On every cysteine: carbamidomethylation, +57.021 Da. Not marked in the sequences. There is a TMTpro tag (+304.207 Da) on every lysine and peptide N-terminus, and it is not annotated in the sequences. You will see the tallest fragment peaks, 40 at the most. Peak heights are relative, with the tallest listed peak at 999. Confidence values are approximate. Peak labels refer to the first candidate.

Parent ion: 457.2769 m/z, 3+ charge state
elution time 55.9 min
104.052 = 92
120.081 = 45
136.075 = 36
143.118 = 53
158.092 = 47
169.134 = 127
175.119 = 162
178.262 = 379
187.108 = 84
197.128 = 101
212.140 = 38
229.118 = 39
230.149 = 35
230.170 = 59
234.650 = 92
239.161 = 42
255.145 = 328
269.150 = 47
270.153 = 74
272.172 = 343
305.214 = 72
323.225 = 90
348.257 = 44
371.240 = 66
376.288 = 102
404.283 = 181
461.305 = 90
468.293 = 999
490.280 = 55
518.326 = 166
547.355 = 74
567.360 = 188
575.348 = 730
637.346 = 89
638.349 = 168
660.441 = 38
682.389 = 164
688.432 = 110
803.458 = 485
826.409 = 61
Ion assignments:
mz,ion
175.119,y1
272.172,y2
371.240,y3
468.293,y4
234.650,y4++
567.360,y5
682.389,y6
404.283,b1
461.305,b2
518.326,b3
575.348,b4
688.432,b5
803.458,b6
158.092,y1-NH3
255.145,y2-NH3
376.288,a1
547.355,a4
660.441,a5
169.134,internal VP-CO
197.128,internal VP
229.118,internal ID
305.214,whole tag
Peptide: VGGGIDVPVPR
Reliability: very high, 99%
Alternative assignments: n/a
Mods: only the fixed ones
Chemical formula: C55[13C]7H105N15[15N]2O17
Share of listed intensity explained: 76%
Bonds covered: 10 of 10
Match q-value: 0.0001
Neutral mass: 1368.809 Da
Order not shown by the fragments: none

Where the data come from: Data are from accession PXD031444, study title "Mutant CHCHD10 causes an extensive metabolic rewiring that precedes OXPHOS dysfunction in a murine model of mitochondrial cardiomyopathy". Material from Mus musculus was analysed. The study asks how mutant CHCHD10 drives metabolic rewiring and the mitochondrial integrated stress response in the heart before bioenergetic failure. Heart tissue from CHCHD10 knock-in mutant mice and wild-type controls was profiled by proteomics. The sample: material: heart. Digestion of the proteins employed trypsin. Acquisition details: instrument Orbitrap Fusion Lumos, fragmentation HCD.